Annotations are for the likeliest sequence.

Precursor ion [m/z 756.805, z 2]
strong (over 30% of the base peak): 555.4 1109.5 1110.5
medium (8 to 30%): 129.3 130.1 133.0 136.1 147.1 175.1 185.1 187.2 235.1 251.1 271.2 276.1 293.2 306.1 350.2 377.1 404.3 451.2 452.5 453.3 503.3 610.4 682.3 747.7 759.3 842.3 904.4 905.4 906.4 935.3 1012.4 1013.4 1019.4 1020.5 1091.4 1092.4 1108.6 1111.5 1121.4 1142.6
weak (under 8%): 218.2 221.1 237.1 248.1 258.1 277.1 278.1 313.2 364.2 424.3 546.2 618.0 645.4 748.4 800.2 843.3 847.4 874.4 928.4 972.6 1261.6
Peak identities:
| m/z | ion |
|---|---|
| 175.1 | y1 |
| 451.2 | y3 |
| 682.3 | y5 |
| 842.3 | y6 |
| 1012.4 | y8 |
| 1109.5 | y9 |
| 555.4 | y9²⁺ |
| 276.1 | b2 |
| 404.3 | b3 |
| 1091.4 | y9-H2O |
| 258.1 | b2-H2O |
| 248.1 | a2 |
| 747.7 | parent-H2O²⁺ |
| 843.3 | y6 iso1 |
| 1013.4 | y8 iso1 |
| 1110.5 | y9 iso1 |
Putative IDs:
1) DC(cam)QPGLC(cam)C(cam)AFQ(deam)R 98%
Elemental formula: C60H93N19O21S3 | Theoretical neutral mass: 1511.5956 Da | Matched intensity: 41% | Backbone bonds with an ion: 7 of 11 | Protein match: Dickkopf-related protein 3 (DKK3, Q9UBP4) | Location: 213-224 | Measured neutral mass: 1511.595 Da | Stretches of unproven order: D1-C2, G5-L6, C8-A9, F10-Q11

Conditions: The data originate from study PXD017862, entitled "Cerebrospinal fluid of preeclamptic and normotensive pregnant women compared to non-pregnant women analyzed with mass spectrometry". Biological source: Homo sapiens. Experimental condition: material: cerebrospinal fluid; clinical group: non-pregnant. Proteins were subjected to digestion with trypsin. Instrument: Orbitrap Fusion Lumos (fragmentation by HCD). Low-resolution MS/MS; allow 0.5 m/z on fragment masses.